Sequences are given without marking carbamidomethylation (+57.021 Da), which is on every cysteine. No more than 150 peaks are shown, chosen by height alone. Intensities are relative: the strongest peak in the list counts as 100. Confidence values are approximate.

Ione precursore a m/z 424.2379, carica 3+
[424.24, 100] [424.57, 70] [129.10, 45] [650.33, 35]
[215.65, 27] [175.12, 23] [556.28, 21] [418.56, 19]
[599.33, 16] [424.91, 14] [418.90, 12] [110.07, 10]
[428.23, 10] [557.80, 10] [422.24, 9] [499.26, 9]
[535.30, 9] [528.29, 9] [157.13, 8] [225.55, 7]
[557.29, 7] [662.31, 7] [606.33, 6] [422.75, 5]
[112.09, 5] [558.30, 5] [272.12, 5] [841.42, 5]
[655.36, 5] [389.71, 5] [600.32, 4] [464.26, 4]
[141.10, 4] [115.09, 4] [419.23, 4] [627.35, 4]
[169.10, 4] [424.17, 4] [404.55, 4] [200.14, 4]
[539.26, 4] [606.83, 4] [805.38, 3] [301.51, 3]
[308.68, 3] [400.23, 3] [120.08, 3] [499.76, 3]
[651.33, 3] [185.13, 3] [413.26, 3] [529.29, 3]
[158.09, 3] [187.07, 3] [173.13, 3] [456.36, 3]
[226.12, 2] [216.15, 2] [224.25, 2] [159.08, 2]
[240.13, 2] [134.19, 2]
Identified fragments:
| m/z | ion |
|---|---|
| 112.09 | imm R-NH3 |
| 158.09 | y1-NH3 |
| 175.12 | y1 |
| 187.07 | int. AD |
| 215.65 | y3^2 |
| 216.15 | y3^2+i |
| 272.12 | int. AAE |
| 308.68 | y5^2 |
| 400.23 | a4 |
| 413.26 | y3-NH3 |
| 418.56 | prec-NH3^3 |
| 418.90 | prec-NH3^3+i |
| 419.23 | prec-NH3^3+2i |
| 422.24 | y8^2 |
| 422.75 | y8^2+i |
| 424.24 | prec^3 |
| 424.57 | prec^3+i |
| 424.91 | prec^3+2i |
| 428.23 | b4 |
| 499.26 | b5 |
| 528.29 | y4-NH3 |
| 529.29 | y4-NH3+i |
| 539.26 | b6-NH3 |
| 556.28 | b6 |
| 557.29 | b6+i |
| 557.80 | y11^2 |
| 558.30 | y11^2+i |
| 599.33 | y5-NH3 |
| 655.36 | b7 |
| 841.42 | b9 |
First choice: RAAEAGVADRVR (confident, 99%)
Mods: none
Elemental formula: C51H91N21O17
Theoretical neutral mass: 1269.6902 Da
Matched intensity: 67%
Backbone bonds with an ion: 7 of 11
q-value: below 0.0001
Order not fixed by the main ion series: A2-E4, A8-D9, R10-V11

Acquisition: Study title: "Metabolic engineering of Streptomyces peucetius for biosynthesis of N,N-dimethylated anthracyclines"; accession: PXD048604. The sample was taken from Streptomyces peucetius subsp. caesius. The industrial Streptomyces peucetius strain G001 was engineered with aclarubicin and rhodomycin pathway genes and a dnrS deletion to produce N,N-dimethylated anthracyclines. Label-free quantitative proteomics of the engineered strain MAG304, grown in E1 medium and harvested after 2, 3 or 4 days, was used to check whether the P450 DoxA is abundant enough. Protease used: trypsin. Fragmentation: HCD; instrument: Q Exactive HF.